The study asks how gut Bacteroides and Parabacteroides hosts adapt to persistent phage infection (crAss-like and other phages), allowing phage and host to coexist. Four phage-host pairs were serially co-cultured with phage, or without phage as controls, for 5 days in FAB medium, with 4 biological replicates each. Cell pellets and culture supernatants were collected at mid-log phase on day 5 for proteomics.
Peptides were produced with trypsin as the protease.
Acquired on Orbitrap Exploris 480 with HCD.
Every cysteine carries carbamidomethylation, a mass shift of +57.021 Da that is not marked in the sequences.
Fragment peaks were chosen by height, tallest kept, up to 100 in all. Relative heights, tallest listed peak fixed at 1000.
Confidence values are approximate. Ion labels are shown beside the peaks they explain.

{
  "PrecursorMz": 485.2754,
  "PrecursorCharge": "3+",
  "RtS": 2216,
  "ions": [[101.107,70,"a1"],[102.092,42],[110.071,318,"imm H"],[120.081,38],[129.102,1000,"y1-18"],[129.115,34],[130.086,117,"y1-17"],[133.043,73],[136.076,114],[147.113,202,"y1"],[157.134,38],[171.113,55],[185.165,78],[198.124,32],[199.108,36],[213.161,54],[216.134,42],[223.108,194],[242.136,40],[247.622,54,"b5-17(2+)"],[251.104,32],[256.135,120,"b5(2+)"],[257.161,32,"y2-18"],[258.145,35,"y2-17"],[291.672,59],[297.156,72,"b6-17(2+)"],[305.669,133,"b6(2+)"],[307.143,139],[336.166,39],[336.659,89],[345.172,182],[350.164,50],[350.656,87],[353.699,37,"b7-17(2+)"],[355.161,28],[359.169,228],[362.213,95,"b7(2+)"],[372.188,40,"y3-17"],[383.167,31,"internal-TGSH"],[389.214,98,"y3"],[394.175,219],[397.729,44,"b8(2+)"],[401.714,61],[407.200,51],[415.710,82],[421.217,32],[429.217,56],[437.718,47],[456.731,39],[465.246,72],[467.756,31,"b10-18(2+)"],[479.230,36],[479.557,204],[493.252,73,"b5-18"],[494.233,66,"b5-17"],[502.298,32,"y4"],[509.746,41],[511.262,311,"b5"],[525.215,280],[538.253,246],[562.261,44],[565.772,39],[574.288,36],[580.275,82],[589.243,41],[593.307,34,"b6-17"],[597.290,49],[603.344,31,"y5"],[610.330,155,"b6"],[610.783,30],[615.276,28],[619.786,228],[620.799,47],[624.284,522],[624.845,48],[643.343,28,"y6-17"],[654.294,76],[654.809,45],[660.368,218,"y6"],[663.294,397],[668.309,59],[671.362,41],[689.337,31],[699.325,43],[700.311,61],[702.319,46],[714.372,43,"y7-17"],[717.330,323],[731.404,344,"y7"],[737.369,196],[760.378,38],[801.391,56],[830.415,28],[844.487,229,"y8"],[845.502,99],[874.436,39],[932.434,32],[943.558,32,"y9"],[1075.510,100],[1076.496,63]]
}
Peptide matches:
1) KTGSHVLAGTINQK (0.99)
Molecular formula: C62H108N20O20 | Monoisotopic mass: 1452.8049 Da | Precursor error: -0.3 ppm | Intensity explained: 40% | Cleavages seen: 8 of 13 | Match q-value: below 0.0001 | Observed mass: 1452.804 Da | Stretches of unproven order: K1-H5, N12-Q13
Likely co-fragmented peptide: KSYGGSHIVMSCK, 3+, precursor 485.24. Ions: b2 216.134, y2 307.143, y3 394.175, y4 525.215, b6 580.275, y5 624.284, b7 717.330, y6 737.369, b8 830.415